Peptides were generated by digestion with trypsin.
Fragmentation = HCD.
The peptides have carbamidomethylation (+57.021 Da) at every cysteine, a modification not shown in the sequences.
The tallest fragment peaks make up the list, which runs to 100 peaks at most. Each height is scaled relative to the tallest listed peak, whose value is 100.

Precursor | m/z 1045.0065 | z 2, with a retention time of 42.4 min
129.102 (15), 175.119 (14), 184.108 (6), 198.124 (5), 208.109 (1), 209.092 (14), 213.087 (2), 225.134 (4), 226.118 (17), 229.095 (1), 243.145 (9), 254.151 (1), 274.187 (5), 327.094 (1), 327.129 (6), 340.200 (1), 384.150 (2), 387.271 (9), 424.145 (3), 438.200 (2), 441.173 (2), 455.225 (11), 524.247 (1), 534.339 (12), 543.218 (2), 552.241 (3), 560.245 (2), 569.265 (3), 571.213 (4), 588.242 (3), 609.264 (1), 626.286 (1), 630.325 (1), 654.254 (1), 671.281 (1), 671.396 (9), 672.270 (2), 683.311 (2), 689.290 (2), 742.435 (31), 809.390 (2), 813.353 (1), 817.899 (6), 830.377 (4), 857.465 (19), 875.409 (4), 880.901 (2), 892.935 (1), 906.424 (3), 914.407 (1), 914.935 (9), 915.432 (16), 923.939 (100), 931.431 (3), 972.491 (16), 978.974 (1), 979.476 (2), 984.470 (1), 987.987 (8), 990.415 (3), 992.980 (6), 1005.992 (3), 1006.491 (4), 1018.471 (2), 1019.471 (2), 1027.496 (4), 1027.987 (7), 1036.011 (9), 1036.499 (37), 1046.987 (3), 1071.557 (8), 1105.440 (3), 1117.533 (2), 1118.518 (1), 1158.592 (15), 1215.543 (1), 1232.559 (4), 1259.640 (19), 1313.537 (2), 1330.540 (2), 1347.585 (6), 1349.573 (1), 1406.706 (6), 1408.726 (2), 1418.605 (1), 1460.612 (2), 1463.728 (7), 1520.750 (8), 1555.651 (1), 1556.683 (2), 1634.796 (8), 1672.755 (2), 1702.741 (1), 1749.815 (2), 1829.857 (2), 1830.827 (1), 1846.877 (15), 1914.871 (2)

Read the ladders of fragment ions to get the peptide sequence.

Given a precursor m/z of 1045.0065 and a charge of 2+, the neutral mass equals 2087.998 Da.

y ions, from the C-terminus, starting at water plus a proton (19.018):
y1 175.119: +156.101 = R
y2 274.187: +99.068 = V
y3 387.271: +113.084 = L/I
y4 534.339: +147.068 = F
y5 671.396: +137.057 = H
y6 742.435: +71.039 = A
y7 857.465: +115.030 = D
y8 972.491: +115.026 = D
y9 1071.557: +99.066 = V
y10 1158.592: +87.035 = S
y11 1259.640: +101.048 = T
y12 1406.706: +147.066 = F
y13 1463.728: +57.022 = G
y14 1520.750: +57.022 = G
y15 1634.796: +114.046 = N
y16 1749.815: +115.019 = D
y17 1846.877: +97.062 = P
How far from the last y ion to MH+? 242.13 = a gap that could be E + L/I, or K + N

With a proton (1.007) as the starting point, the b ladder from the N-terminus reads:
b2 243.145: +242.138 = a gap that could be E + L/I, or K + N
b3 340.200: +97.055 = P
b4 455.225: +115.025 = D
b5 569.265: +114.040 = N
b6 626.286: +57.021 = G
b7 683.311: +57.025 = G
b8 830.377: +147.066 = F
b9 931.431: +101.054 = T
b10 1018.471: +87.040 = S
b11 1117.533: +99.062 = V
b12 1232.559: +115.026 = D
b13 1347.585: +115.026 = D
b14 1418.605: +71.020 = A
b16 1702.741: +284.136 = a gap that could be F + H
What is left from the last b ion to MH+ less water: 368.25 = a gap, left open

Partial sequence: [242.138 Da]PDNGGFTSVDDAHFLVR. L = Leu or Ile.

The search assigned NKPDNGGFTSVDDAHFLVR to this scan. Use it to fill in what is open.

242.138 = NK (calculated 242.138)
Peptide mass: 2088.002 Da (calculated).

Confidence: firm
What each peak is: 175.119 (y1); 213.087 (internal PD); 225.134 (b2-18); 226.118 (b2-17); 229.095 (internal NGG); 243.145 (b2); 274.187 (y2); 327.129 (internal PDN); 340.200 (b3); 384.150 (internal PDNG); 387.271 (y3); 438.200 (b4-17); 441.173 (internal PDNGG); 455.225 (b4); 534.339 (y4); 552.241 (b5-17); 569.265 (b5); 588.242 (internal PDNGGF); 609.264 (b6-17); 626.286 (b6); 630.325 (y11^2); 671.396 (y5); 683.311 (b7); 742.435 (y6); 809.390 (y15-17^2); 813.353 (b8-17); 817.899 (y15^2); 830.377 (b8); 857.465 (y7); 875.409 (y16^2); 914.407 (b9-17); 914.935 (y17-18^2); 915.432 (y17-17^2); 923.939 (y17^2); 931.431 (b9); 972.491 (y8); 978.974 (y18-18^2); 979.476 (y18-17^2); 987.987 (y18^2); 1018.471 (b10); 1019.471 (b10 M+1); 1036.011 (prec-18^2); 1036.499 (prec-17^2); 1071.557 (y9); 1117.533 (b11); 1158.592 (y10); 1215.543 (b12-17); 1232.559 (b12); 1259.640 (y11); 1330.540 (b13-17); 1347.585 (b13); 1406.706 (y12); 1418.605 (b14); 1463.728 (y13); 1520.750 (y14); 1634.796 (y15); 1702.741 (b16); 1749.815 (y16); 1829.857 (y17-17); 1846.877 (y17)